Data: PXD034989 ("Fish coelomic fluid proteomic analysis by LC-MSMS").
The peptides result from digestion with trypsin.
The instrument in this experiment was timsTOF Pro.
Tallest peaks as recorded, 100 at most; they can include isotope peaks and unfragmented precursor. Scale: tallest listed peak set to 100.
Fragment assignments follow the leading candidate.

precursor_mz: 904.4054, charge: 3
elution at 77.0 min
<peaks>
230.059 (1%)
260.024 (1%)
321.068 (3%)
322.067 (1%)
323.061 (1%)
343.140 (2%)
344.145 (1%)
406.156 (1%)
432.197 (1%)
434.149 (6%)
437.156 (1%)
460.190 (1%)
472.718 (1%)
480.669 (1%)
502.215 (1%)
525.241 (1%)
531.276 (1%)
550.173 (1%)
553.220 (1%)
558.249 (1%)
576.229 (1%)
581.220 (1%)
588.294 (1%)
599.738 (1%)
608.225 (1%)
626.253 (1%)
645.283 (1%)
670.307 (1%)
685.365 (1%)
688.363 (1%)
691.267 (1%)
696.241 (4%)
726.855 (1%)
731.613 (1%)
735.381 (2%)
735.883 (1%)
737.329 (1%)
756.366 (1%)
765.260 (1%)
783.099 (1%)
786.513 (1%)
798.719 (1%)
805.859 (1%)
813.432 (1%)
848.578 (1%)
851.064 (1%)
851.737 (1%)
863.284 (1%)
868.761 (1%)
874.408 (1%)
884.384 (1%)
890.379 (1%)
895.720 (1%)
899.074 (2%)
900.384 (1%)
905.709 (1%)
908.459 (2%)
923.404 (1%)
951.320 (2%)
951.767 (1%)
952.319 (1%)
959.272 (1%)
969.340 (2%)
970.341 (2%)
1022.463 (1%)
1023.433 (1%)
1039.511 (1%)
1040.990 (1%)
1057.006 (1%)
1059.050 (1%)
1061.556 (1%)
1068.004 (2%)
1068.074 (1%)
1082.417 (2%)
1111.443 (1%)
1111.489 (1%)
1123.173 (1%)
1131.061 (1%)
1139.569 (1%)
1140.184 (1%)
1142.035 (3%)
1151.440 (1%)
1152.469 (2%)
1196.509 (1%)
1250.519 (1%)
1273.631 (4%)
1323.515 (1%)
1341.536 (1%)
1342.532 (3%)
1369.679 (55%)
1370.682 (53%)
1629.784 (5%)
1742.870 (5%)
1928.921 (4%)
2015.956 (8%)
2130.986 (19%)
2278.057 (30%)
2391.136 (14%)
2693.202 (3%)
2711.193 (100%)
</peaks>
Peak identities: 321.07 (b2), 406.16 (a3), 432.20 (y3), 434.15 (b3), 531.28 (y4), 553.22 (a4), 581.22 (b4), 588.29 (y5), 696.24 (b5), 726.86 (y13-17^2), 735.38 (y13^2), 735.88 (y13^2 isotope), 765.26 (b6-18), 813.43 (y7), 851.06 (y22^3), 951.32 (b8-18), 952.32 (b8-18 isotope), 969.34 (b8), 970.34 (b8 isotope), 1057.01 (y19-18^2), 1061.56 (y9), 1082.42 (b9), 1273.63 (y11), 1323.52 (b11-18), 1341.54 (b11), 1629.78 (y14), 1742.87 (y15), 1928.92 (y17), 2015.96 (y18), 2130.99 (y19), 2278.06 (y20), 2391.14 (y21), 2711.19 (parent)
Candidate: C[Carbamidomethyl]C[Carbamidomethyl]IFDSDALC[Carbamidomethyl]VPPDFTKPGVC[Carbamidomethyl]PR
Certainty: highly likely
Elemental formula: C116H179N31O36S4
Monoisotopic mass: 2710.2012 Da
Precursor error: -2.5 ppm
Intensity explained: 57%
Backbone bonds with an ion: 16 of 22
Neutral mass: 2710.194 Da
Residues whose order the peaks leave open: D7-A8, P13-D14, F15-T16, K17-P18, C21-R23